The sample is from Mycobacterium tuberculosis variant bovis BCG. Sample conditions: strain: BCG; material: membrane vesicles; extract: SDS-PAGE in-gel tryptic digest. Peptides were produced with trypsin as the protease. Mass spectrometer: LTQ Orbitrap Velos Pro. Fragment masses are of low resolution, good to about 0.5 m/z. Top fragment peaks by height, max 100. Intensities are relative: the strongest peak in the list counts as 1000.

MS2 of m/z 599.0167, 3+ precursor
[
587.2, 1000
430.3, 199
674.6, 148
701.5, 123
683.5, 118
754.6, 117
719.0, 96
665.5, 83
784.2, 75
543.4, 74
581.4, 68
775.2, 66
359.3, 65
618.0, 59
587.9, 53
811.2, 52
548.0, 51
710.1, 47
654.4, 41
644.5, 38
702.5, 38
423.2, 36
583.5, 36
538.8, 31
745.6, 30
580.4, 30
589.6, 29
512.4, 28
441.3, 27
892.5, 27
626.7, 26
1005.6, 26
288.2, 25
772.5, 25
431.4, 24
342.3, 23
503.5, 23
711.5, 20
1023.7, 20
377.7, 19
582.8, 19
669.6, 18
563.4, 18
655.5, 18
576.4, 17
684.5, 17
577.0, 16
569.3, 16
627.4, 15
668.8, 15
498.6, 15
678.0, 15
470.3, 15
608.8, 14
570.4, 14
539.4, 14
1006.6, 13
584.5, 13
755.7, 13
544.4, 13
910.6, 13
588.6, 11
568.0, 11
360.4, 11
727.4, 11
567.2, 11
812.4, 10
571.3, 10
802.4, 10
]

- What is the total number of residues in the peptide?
  The peptide is 17 residues long.

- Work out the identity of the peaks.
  {"288.2": "y2", "359.3": "y3", "360.4": "y3 iso1", "423.2": "b4-18", "430.3": "y4", "431.4": "y4 iso1", "441.3": "b4", "512.4": "b9^2+", "543.4": "y5", "544.4": "y5 iso1", "548.0": "b10^2+", "644.5": "y6", "674.6": "b13-18^2+", "683.5": "b13^2+ or y7-18", "701.5": "y7", "702.5": "y7 iso1", "754.6": "b15^2+", "772.5": "y8", "784.2": "y15^2+", "892.5": "b8-18", "1005.6": "b9-18", "1006.6": "b9-18 iso1"}

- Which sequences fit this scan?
  #1 EVLVKPDELAGTLAAIR (99%)